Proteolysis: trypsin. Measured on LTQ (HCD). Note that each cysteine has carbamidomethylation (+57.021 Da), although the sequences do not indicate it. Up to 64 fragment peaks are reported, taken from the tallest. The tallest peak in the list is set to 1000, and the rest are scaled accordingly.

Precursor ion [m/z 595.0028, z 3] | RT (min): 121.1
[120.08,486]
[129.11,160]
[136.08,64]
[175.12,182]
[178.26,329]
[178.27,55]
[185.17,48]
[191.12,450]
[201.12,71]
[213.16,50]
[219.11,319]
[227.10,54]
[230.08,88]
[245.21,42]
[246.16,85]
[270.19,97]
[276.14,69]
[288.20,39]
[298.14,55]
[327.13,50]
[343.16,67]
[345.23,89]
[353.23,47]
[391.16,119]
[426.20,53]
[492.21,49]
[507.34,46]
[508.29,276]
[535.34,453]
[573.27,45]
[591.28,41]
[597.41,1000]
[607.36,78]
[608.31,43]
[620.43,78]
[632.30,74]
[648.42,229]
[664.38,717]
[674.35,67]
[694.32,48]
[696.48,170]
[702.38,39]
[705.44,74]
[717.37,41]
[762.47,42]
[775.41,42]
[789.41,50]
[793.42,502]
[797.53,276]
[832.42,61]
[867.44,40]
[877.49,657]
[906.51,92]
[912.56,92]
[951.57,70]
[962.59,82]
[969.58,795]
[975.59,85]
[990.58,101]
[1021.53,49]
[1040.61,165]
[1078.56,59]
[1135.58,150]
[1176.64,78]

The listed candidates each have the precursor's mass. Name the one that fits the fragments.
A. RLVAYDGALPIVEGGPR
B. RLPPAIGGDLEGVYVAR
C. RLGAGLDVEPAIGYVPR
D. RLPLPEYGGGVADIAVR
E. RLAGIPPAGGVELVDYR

The answer is B. How many b and y ions match? 3 for A, 20 for B, 2 for C, 3 for D and 5 for E.

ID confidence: firm, 99%
Peak identities: 136.08 = Imm-Y, 175.12 = y1, 230.08 = int(GGD), 246.16 = y2, 270.19 = b2, 343.16 = int(IGGD), 345.23 = y3, 353.23 = b7^2+, 507.34 = a5, 508.29 = y4, 535.34 = b5, 607.36 = y5, 620.43 = a6, 648.42 = b6, 664.38 = y6, 705.44 = b7, 762.47 = b8, 775.41 = y7-H2O, 793.42 = y7, 877.49 = b9, 906.51 = y8, 990.58 = b10, 1021.53 = y9, 1078.56 = y10, 1135.58 = y11, 1176.64 = b12
Likely also present: FAGDTVPVIIR (2+), giving 219.11 = b2, 276.14 = b3, 288.20 = y2, 391.16 = b4, 492.21 = b5, 591.28 = b6, 597.41 = y5, 696.48 = y6, 797.53 = y7, 912.56 = y8, 969.58 = y9, 1040.61 = y10